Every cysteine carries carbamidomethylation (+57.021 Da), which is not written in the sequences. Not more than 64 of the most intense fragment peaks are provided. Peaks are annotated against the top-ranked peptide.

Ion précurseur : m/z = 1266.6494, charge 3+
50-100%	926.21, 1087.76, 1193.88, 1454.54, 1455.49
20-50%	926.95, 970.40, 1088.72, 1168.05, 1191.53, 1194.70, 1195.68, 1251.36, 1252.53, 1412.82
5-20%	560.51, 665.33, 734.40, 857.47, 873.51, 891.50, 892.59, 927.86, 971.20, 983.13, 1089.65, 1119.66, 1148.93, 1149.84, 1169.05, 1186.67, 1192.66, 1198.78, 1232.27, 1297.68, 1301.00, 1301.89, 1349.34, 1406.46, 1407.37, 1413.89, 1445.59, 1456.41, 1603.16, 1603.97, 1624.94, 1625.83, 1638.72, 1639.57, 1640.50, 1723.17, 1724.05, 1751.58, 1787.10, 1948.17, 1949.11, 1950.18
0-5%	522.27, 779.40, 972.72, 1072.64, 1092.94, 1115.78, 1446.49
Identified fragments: 1119.66 y_10, 560.51 y_10++, 926.21 y_16++, 1087.76 y_19++, 1193.88 y_21++, 1251.36 y_22++, 1301.00 y_23++, 1454.54 y_26++, 1603.16 y_29++, 1638.72 y_30++, 1148.93 y_32+++, 1168.05 y_33+++, 1191.53 y_34+++, 891.50 b_10, 1198.78 b_13, 1297.68 b_14, 1412.82 b_15, 1624.94 b_17, 1948.17 b_20, 873.51 b_10-H2O, 1445.59 y_26-H2O++ or y_26-NH3++, 1413.89 b_15 iso1, 1625.83 b_17 iso1, 1949.11 b_20 iso1
Peptide call: LIAGPAAN(-nh3)SLPPIVDPDPLIPCDLMDGRDAFLTLAR, 0.35

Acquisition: Biological source: Homo sapiens. Protease used: trypsin. Tandem mass spectra were obtained on LTQ Orbitrap Elite by means of CID fragmentation. The fragment scans are low resolution (about ±0.5 m/z).